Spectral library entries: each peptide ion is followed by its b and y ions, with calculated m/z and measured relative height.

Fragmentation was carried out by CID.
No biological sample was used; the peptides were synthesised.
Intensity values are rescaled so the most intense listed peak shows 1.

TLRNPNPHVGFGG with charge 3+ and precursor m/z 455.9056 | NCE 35
133.061 0.04 [y2];
186.124 0.01 [b3²⁺];
215.139 0.09 [b2];
243.145 0.01 [b4²⁺];
280.129 0.03 [y3];
287.143 0.01 [y6²⁺];
291.672 0.05 [b5²⁺];
335.669 0.14 [y7²⁺];
337.151 0.03 [y4];
348.693 0.54 [b6²⁺];
371.240 0.04 [b3];
392.690 0.03 [y8²⁺];
397.219 0.10 [b7²⁺];
436.219 0.08 [y5];
441.217 0.73 [y9²⁺];
465.749 0.04 [b8²⁺];
485.283 0.33 [b4];
498.238 0.02 [y10²⁺];
515.283 0.05 [b9²⁺];
543.794 0.09 [b10²⁺];
573.278 0.02 [y6];
576.289 0.72 [y11²⁺];
582.336 0.04 [b5];
617.328 1.00 [b11²⁺];
632.831 0.67 [y12²⁺];
645.839 0.84 [b12²⁺];
670.331 0.79 [y7];
696.379 0.08 [b6];
784.374 0.01 [y8];
793.432 0.01 [b7];
881.426 0.01 [y9];
930.490 0.01 [b8];
1029.559 0.01 [b9];
1233.649 0.01 [b11]

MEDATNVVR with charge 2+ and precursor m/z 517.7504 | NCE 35
175.119 0.05 [y1];
244.153 0.02 [y4²⁺];
261.090 0.31 [b2];
274.187 0.11 [y2];
294.677 0.01 [y5²⁺];
330.195 0.01 [y6²⁺];
373.256 0.05 [y3];
376.117 0.13 [b3];
387.709 0.01 [y7²⁺];
447.154 0.11 [b4];
452.230 0.02 [y8²⁺];
487.299 0.14 [y4];
548.202 0.04 [b5];
588.346 0.28 [y5];
659.383 0.17 [y6];
662.245 0.01 [b6];
761.313 0.06 [b7];
774.410 1.00 [y7];
860.382 0.06 [b8];
903.453 0.18 [y8]

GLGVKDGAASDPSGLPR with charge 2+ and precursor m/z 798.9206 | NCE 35
228.134 0.01 [b3];
272.172 0.02 [y2];
327.203 0.03 [b4];
349.695 0.01 [b8²⁺];
385.214 0.01 [b9²⁺];
385.256 0.01 [y3];
442.277 0.02 [y4];
450.233 0.01 [y9²⁺];
455.298 0.01 [b5];
486.243 0.01 [b11²⁺];
514.262 0.01 [y11²⁺];
529.309 0.02 [y5];
570.325 0.07 [b6];
578.286 0.01 [b13²⁺];
606.796 0.01 [b14²⁺];
626.362 1.00 [y6];
627.346 0.27 [b7];
635.823 0.14 [y13²⁺];
663.338 0.01 [b15²⁺];
685.357 0.03 [y14²⁺];
698.383 0.06 [b8];
713.868 0.08 [y15²⁺];
741.389 0.04 [y7];
769.420 0.05 [b9];
770.410 0.03 [y16²⁺];
828.421 0.09 [y8];
856.452 0.03 [b10];
899.458 0.14 [y9];
970.495 0.05 [y10];
971.479 0.58 [b11];
1027.517 0.19 [y11];
1068.532 0.01 [b12];
1142.544 0.22 [y12];
1155.564 0.01 [b13];
1212.585 0.01 [b14];
1270.639 0.08 [y13];
1325.670 0.04 [b15];
1369.707 0.01 [y14];
1422.722 0.01 [b16];
1426.729 0.01 [y15]

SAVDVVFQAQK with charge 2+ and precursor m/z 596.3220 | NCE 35
258.145 0.15 [b3];
275.171 0.08 [y2];
311.171 0.01 [y5²⁺];
346.208 0.34 [y3];
373.172 0.20 [b4];
410.240 0.01 [y7²⁺];
467.753 0.01 [y8²⁺];
472.240 0.59 [b5];
474.267 0.64 [y4];
517.287 0.38 [y9²⁺];
552.806 0.01 [y10²⁺];
571.309 0.62 [b6];
621.336 0.91 [y5];
718.377 0.33 [b7];
720.404 1.00 [y6];
819.472 0.19 [y7];
846.436 0.30 [b8];
917.473 0.28 [b9];
934.499 0.46 [y8];
1033.568 0.11 [y9];
1045.531 0.43 [b10]

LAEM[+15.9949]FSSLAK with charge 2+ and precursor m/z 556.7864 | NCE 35
185.128 0.22 [b2];
218.150 0.14 [y2];
253.153 0.01 [y5²⁺];
314.171 0.11 [b3];
326.687 0.01 [y6²⁺];
331.234 0.11 [y3];
400.205 0.05 [y7²⁺];
418.266 0.34 [y4];
461.206 0.16 [b4];
464.726 0.01 [y8²⁺];
500.244 0.46 [y9²⁺];
505.298 0.58 [y5];
608.275 0.11 [b5];
652.366 0.75 [y6];
695.307 0.07 [b6];
782.339 0.04 [b7];
799.402 0.57 [y7];
895.423 0.07 [b8];
928.444 1.00 [y8];
966.460 0.14 [b9];
999.482 0.30 [y9]

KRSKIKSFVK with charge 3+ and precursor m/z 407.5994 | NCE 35
147.113 0.07 [y1];
186.621 0.01 [b3²⁺];
197.128 0.01 [y3²⁺];
246.181 0.02 [y2];
250.669 0.01 [b4²⁺];
285.203 0.02 [b2];
304.692 0.02 [y5²⁺];
307.211 0.05 [b5²⁺];
361.234 0.05 [y6²⁺];
371.258 0.09 [b6²⁺];
372.235 0.05 [b3];
393.250 0.03 [y3];
414.774 0.01 [b7²⁺];
425.281 0.01 [y7²⁺];
468.797 0.02 [y8²⁺];
480.282 0.12 [y4];
488.309 0.06 [b8²⁺];
500.330 0.06 [b4];
537.843 1.00 [b9²⁺];
546.848 0.16 [y9²⁺];
608.377 0.05 [y5];
613.414 0.04 [b5];
721.461 0.01 [y6];
741.509 0.01 [b6];
828.541 0.01 [b7];
975.610 0.01 [b8]

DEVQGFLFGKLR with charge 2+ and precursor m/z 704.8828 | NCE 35
245.077 0.27 [b2];
288.203 0.11 [y2];
344.145 0.11 [b3];
367.240 0.02 [y6²⁺];
416.298 0.06 [y3];
440.774 0.01 [y7²⁺];
469.285 0.07 [y8²⁺];
472.204 0.03 [b4];
473.319 0.37 [y4];
529.225 0.07 [b5];
533.314 0.30 [y9²⁺];
561.285 0.03 [b10²⁺];
582.848 0.79 [y10²⁺];
620.388 0.54 [y5];
647.369 0.58 [y11²⁺];
676.294 0.17 [b6];
733.472 0.51 [y6];
789.378 0.08 [b7];
880.540 0.26 [y7];
936.446 0.06 [b8];
937.562 1.00 [y8];
993.468 0.02 [b9];
1065.620 0.35 [y9];
1121.563 0.02 [b10];
1164.689 0.05 [y10];
1234.647 0.06 [b11];
1293.731 0.01 [y11]

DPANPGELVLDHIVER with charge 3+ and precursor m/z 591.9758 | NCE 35
175.119 0.01 [y1];
202.119 0.01 [y3²⁺];
213.087 0.05 [b2];
284.124 0.12 [b3];
304.162 0.01 [y2];
327.190 0.02 [y5²⁺];
398.167 0.23 [b4];
403.230 0.03 [y3];
441.246 0.03 [y7²⁺];
490.780 0.02 [y8²⁺];
495.220 0.02 [b5];
516.314 0.03 [y4];
547.322 0.08 [y9²⁺];
552.241 0.01 [b6];
611.843 0.02 [y10²⁺];
629.807 0.01 [b12²⁺];
640.354 0.09 [y11²⁺];
653.373 0.03 [y5];
681.284 0.03 [b7];
686.349 0.01 [b13²⁺];
688.880 1.00 [y12²⁺];
735.883 0.01 [b14²⁺];
745.902 0.66 [y13²⁺];
768.400 0.04 [y6];
781.420 0.44 [y14²⁺];
794.368 0.03 [b8];
800.404 0.02 [b15²⁺];
829.947 0.01 [y15²⁺];
881.484 0.03 [y7];
893.436 0.01 [b9];
980.552 0.01 [y8];
1006.520 0.01 [b10];
1093.636 0.01 [y9];
1121.547 0.01 [b11];
1222.679 0.01 [y10];
1258.606 0.01 [b12];
1376.753 0.01 [y12]